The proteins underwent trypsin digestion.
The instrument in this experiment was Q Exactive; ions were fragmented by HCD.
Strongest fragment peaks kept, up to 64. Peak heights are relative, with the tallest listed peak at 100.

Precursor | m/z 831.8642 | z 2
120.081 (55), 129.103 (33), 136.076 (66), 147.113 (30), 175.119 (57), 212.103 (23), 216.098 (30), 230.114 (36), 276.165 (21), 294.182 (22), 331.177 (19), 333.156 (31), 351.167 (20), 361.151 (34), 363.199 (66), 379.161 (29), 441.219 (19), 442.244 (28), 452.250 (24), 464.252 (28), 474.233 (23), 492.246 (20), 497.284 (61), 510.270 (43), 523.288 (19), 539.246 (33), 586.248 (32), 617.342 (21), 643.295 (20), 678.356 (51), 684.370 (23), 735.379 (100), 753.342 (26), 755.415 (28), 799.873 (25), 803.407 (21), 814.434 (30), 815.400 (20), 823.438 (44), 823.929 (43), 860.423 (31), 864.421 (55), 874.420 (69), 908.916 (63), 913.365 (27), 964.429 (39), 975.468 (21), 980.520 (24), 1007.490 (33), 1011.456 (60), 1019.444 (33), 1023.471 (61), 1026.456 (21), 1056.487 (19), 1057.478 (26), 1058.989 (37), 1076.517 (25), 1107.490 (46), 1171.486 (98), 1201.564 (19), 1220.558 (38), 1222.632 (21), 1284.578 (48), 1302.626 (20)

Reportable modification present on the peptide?
Affirmative: carbamidomethylation on C6 and oxidation on M7.

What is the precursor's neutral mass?
M = (m/z − 1.00728) × 2 = 1661.714 Da.

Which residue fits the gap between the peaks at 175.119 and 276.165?
The peaks are 101.046 apart, matching threonine (T) with residue mass 101.048.

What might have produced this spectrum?
- GGTYLC[Carbamidomethyl]M[Oxidation]EGPAFSTR (99%)

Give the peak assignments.
175.119: y_1
276.165: y_2
363.199: y_3
510.270: y_4
678.356: y_6
735.379: y_7
864.421: y_8
1011.456: y_9
1171.486: y_10
586.248: y_10++
1284.578: y_11
216.098: b_3
379.161: b_4
492.246: b_5
1107.490: y_10-CH4SO
361.151: b_4-H2O
474.233: b_5-H2O
351.167: a_4
464.252: a_5
120.081: immonium F
136.076: immonium Y

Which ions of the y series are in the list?
y1, y2, y3, y4, y6, y7, y8, y9, y10 and y11.

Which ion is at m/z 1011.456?
That peak, m/z 1011.456, is y_9: the last 9 residues (MEGPAFSTR), charge 1+.

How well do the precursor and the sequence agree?
The m/z calculates to 831.8662, so the error is -2.4 ppm.